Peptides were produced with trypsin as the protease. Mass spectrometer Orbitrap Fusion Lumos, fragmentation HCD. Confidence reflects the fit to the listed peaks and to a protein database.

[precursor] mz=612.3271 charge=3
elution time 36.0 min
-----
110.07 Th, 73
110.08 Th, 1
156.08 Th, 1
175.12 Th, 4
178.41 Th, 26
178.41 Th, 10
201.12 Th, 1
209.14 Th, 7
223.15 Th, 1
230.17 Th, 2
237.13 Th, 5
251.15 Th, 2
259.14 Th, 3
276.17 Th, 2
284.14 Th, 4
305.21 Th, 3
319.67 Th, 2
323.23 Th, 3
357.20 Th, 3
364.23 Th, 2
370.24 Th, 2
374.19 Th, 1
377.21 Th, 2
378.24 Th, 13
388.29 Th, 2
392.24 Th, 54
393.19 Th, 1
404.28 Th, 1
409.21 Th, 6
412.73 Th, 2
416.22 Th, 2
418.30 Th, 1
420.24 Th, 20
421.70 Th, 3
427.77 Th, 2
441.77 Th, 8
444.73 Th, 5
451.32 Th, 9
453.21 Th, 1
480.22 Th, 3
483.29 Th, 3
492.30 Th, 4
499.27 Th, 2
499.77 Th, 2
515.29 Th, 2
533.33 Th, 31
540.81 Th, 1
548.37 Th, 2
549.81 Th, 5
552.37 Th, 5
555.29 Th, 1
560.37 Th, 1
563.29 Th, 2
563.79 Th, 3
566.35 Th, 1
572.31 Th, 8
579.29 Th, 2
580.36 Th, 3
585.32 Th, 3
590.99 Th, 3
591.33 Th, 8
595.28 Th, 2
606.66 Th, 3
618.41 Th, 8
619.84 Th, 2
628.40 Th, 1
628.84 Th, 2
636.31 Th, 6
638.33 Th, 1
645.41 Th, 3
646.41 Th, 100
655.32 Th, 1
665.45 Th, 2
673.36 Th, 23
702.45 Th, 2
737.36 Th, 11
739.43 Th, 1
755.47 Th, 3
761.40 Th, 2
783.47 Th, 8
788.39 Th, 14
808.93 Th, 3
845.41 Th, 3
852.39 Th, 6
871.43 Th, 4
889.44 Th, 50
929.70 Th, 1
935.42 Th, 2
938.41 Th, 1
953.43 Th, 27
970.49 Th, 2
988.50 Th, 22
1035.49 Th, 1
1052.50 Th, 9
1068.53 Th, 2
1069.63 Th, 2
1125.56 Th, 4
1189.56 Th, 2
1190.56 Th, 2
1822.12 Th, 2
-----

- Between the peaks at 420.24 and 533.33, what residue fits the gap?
  Delta = 113.09; match: leucine or isoleucine (L/I) (residue mass 113.08).

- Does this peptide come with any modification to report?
  Yes. Modification list: a TMTpro tag on the N-terminus, deamidation on N1 and oxidation on M12.

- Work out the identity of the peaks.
  y1+ +R = 175.12; y2+ +T = 276.17; y4+ +GM[+15.9949] = 480.22; y5+ +V = 579.29; y6+ +G = 636.31; y7+ +T = 737.36; y8+ +D = 852.39; y9+ +T = 953.43; y10+ +V = 1052.50; y11+ +H = 1189.56; y11++ = 595.28; b1+ +[+304.2071]-N[+0.9840] = 420.24; b2+ +L = 533.33; b3+ +L = 646.41; b4+ +H = 783.47; b4++ = 392.24; b5++ +V = 441.77; b6++ +T = 492.30; b7++ +D = 549.81; b9++ +TG = 628.84; y2-NH3+ = 259.14; y4-CH4SO+ = 416.22; y5-CH4SO+ = 515.29; y6-CH4SO+ = 572.31; y7-CH4SO+ = 673.36; y8-CH4SO+ = 788.39; y9-CH4SO+ = 889.44; y9-H2O+ = 935.42; y10-CH4SO+ = 988.50; y11-CH4SO+ = 1125.56; y11-CH4SO++ = 563.29; b3-H2O+ = 628.40; b6-H2O++ = 483.29; b7-H2O++ = 540.81; b8-H2O++ = 591.33; b9-H2O++ = 619.84; a3+ = 618.41; a4+ = 755.47; prec-CH4SO+++ = 590.99; internal VT = 201.12; internal HV-CO = 209.14; internal LH-CO = 223.15; internal HV = 237.13; internal LH = 251.15; internal LLH = 364.23; internal HVTD = 453.21; H immonium = 110.07; whole tag = 305.21; y11-CH4SO++ isotope = 563.79; y11+ isotope = 1190.56

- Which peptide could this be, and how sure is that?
  1. [+304.2071]-N[+0.9840]LLHVTDTGVGM[+15.9949]TR	0.99

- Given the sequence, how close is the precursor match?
  The error is +0.8 ppm, given a calculated m/z of 612.3266.